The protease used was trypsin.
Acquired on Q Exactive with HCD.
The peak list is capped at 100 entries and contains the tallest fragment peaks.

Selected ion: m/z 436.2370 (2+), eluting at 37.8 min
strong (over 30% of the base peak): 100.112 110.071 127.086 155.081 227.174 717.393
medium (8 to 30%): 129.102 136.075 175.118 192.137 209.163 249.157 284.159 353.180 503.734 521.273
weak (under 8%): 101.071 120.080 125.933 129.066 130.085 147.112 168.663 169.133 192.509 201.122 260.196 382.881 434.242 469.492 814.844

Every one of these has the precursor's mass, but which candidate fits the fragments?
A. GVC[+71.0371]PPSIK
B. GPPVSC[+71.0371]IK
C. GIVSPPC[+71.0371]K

The answer is B, GPPVSC[+71.0371]IK.

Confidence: 0.90
What each peak is: 147.112 is y1; 260.196 is y2; 434.242 is y3; 521.273 is y4; 717.393 is y6; 155.081 is b2; 129.102 is y1-H2O; 130.085 is y1-NH3; 127.086 is a2; 284.159 is int(PVS)